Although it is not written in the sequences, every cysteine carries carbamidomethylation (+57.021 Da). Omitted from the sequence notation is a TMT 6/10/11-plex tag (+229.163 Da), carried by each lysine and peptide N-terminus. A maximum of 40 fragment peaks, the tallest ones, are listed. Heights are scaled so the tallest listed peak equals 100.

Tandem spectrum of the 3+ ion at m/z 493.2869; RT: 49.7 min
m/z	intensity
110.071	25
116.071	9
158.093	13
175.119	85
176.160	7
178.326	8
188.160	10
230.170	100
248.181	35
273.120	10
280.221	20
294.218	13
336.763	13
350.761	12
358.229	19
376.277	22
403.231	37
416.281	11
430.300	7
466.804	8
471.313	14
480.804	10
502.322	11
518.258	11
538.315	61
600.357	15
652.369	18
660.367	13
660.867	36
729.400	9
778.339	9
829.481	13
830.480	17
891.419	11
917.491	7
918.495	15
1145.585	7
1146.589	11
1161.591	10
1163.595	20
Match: KR(cit)SEDDLR
Probability: 0.80
Close rivals: KR(cit)SEDLDR 0.10
Interpreted peaks for the first candidate:
mz,ion
230.170,whole tag
175.119,y1
538.315,b5^2
403.231,y3
652.369,b7^2
158.093,y1-17
294.218,b1^2
416.281,b3^2
891.419,y7
518.258,y4
480.804,b4^2

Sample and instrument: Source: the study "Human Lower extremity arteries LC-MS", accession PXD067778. Derived from Homo sapiens. Experimental condition: material: lower extremity artery. The digest was prepared with trypsin. Acquisition details: instrument TripleTOF 5600, fragmentation HCD.